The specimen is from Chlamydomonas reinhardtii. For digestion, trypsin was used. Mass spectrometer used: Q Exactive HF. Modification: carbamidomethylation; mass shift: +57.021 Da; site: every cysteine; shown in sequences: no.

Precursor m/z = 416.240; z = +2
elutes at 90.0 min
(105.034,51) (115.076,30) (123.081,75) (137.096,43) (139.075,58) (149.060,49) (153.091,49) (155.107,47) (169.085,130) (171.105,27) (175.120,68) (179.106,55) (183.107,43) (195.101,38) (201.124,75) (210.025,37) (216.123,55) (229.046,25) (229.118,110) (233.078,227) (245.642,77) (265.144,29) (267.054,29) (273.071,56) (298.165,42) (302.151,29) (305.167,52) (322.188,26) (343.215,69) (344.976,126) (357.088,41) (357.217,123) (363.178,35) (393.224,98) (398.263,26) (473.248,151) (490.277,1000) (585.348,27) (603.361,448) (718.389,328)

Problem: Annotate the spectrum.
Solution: {"490.277": "y4", "603.361": "y5", "718.389": "y6", "473.248": "y4-NH3", "229.118": "b2", "393.224": "y3", "245.642": "y4++", "201.124": "a2", "175.120": "y1", "322.188": "y2"}

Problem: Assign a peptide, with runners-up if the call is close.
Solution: LDLPAFR
Confidence: 99%

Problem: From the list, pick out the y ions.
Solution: y1, y2, y3, y4, y5 and y6.